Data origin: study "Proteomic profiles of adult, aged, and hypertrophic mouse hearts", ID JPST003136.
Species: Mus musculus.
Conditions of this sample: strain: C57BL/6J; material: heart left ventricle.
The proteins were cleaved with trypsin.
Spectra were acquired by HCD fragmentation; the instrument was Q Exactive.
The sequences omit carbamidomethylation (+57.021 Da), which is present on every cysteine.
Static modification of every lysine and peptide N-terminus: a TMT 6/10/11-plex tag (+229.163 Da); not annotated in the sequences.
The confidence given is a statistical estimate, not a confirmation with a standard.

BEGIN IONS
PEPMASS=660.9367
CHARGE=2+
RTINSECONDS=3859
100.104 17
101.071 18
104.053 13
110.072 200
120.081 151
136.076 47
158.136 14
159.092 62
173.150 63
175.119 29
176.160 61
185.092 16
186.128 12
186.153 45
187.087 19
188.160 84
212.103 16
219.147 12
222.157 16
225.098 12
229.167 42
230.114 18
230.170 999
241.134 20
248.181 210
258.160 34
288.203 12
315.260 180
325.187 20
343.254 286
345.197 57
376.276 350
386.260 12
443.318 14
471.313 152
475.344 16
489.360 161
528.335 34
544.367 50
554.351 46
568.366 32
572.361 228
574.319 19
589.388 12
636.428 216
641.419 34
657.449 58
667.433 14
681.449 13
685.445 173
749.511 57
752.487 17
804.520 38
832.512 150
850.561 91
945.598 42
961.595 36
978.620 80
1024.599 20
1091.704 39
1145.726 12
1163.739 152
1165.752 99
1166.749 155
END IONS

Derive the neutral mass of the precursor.
In daltons, 1319.859, from (m/z − 1.00728) × 2.

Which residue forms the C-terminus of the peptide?
Residue: lysine (K).

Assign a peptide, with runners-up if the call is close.
* LQTIFLK - secure

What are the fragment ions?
[(101.07, "imm. Q"), (120.08, "imm. F"), (212.10, "int(QT-H2O)"), (230.11, "int(QT)"), (230.17, "tag ion"), (315.26, "a1+"), (343.25, "b1+"), (376.28, "y1+"), (443.32, "a2+"), (471.31, "b2+"), (489.36, "y2+"), (544.37, "a3+"), (554.35, "b3-H2O+"), (572.36, "b3+"), (636.43, "y3+"), (657.45, "a4+"), (667.43, "b4-H2O+"), (685.45, "b4+"), (749.51, "y4+"), (804.52, "a5+"), (832.51, "b5+"), (850.56, "y5+"), (945.60, "b6+"), (961.60, "y6-NH3+"), (978.62, "y6+")]